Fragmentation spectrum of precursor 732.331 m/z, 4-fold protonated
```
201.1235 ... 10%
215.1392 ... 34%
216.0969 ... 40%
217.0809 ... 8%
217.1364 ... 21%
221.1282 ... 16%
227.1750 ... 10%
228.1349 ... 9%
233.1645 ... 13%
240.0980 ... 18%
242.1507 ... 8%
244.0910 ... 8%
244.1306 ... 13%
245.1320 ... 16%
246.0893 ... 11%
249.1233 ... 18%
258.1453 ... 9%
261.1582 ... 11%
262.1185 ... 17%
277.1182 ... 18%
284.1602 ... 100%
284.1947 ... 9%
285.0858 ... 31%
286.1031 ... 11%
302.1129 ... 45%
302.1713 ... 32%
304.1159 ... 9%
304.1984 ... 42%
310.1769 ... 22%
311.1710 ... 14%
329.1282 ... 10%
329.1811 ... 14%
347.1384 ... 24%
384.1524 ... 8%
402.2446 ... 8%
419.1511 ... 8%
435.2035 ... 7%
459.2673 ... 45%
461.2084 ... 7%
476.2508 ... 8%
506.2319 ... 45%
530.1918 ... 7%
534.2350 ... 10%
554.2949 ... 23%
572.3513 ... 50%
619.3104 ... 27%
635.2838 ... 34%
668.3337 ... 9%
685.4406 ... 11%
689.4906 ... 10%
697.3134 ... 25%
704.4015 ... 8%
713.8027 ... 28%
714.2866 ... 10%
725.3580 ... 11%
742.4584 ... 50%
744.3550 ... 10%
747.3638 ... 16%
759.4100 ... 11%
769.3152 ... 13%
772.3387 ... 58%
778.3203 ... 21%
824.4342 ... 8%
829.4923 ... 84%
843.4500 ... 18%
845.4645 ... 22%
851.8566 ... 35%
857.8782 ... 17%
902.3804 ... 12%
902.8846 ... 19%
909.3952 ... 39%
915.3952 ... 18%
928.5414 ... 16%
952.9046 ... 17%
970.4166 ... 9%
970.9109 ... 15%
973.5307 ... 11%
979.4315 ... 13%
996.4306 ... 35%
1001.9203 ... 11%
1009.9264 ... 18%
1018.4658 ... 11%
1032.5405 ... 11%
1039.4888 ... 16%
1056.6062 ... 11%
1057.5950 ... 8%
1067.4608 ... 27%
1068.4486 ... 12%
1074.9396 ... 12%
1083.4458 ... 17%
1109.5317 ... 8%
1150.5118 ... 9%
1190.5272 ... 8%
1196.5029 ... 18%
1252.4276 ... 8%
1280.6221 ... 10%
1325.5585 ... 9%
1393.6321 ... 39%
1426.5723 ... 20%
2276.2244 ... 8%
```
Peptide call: STLMNTLFNTTFETEEASHHEAC(cm)VR
How sure: almost certain, 99%
Mods: carboxymethylation on C23; Chemical formula: C123H188N34O45S2; Calculated mass: 2925.2909 Da; Explained intensity: 36%; Bonds covered: 18 of 24; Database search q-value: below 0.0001; Residues whose order the peaks leave open: S1-L3, M4-N5, T6-L7, C23-R25
Fragment ions: 284.1602: b3-H2O | 302.1713: b3 | 311.1710: NTL-H2O internal | 329.1282: MNT-H2O internal | 329.1811: NTL internal | 347.1384: MNT internal | 435.2035: y3 | 476.2508: NTLF internal | 506.2319: y4 | 534.2350: y9++ | 635.2838: y5 | 713.8027: y12++ | 744.3550: b7-NH3 | 769.3152: y13-H2O++ | 772.3387: y6 | 778.3203: y13++ | 851.8566: y14++ | 902.3804: y15++ | 902.8846: y15++ iso1 | 909.3952: y7 | 952.9046: y16++ | 996.4306: y8 | 1009.9264: y17++ | 1067.4608: y9 | 1074.9396: y18-NH3++ | 1083.4458: y18++ | 1190.5272: y20++ | 1196.5029: y10 | 1325.5585: y11

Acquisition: Organisms in this study: Callithrix jacchus and Mus musculus. Sample conditions: health: normal; time: adult; extract: postsynaptic density fraction. The protein sample was treated with trypsin for digestion. Note that the data were acquired on Q Exactive HF-X with HCD fragmentation.